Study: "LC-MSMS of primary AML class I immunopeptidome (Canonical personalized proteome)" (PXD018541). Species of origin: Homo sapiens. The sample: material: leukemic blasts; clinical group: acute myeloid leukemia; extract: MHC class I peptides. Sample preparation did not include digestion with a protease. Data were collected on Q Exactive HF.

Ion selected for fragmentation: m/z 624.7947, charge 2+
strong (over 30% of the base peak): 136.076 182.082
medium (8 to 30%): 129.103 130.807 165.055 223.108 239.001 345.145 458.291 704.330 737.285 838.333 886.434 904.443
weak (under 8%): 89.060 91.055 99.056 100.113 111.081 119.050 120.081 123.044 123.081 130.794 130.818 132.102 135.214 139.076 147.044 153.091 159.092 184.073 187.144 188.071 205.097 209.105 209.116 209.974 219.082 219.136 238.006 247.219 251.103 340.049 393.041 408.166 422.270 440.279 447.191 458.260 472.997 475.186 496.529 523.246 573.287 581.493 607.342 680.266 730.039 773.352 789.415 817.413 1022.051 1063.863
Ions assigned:
  182.082 y(1)+ +Y
  345.145 y(2)+ +Y
  458.260 b(4)+
  573.287 b(5)+ +D
  704.330 b(6)+ +M
  817.413 b(7)+ +I
  904.443 b(8)+ +S
  886.434 b(8)-H2O+
  789.415 a(7)+
  223.108 internal-SY-CO
  251.103 internal-SY
  447.191 internal-DMIS
  475.186 internal-LDDM
  136.076 imm(Y)
Leading candidate: KTLDDMISYY, 99%
PTMs: none
Molecular formula: C56H85N11O19S
Calculated monoisotopic mass: 1247.5744 Da
Error: +0.4 ppm
Bond coverage: 6 of 9
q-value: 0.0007